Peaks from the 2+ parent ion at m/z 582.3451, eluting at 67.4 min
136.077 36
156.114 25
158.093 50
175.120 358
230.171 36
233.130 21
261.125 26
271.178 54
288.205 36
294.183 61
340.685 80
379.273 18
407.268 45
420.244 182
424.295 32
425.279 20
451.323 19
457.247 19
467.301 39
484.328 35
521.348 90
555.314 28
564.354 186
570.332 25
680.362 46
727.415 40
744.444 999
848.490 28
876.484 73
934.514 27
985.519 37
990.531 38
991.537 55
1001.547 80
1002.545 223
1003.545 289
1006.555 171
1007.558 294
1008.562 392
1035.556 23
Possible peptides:
- [TMTpro]-DYPPVLR | 80%
Observed mass: 1162.676 Da
Interpreted peaks: 175.120 y1, 288.205 y2, 484.328 y4, 744.444 y6, 420.244 b1, 680.362 b3, 876.484 b5, 158.093 y1-NH3, 271.178 y2-NH3, 467.301 y4-NH3, 564.354 y5-NH3, 727.415 y6-NH3, 555.314 a2, 848.490 a5, 233.130 int(YP-CO), 261.125 int(YP), 294.183 int(PPV), 407.268 int(PPVL), 457.247 int(YPPV), 136.077 imm. Y

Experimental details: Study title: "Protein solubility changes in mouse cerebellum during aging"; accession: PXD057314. The material is from Mus musculus. Recorded for this sample: run type: fraction series; material: cerebellum; fraction: 64. Digest: trypsin. Fragment spectra were generated by HCD and measured on Orbitrap Exploris 480.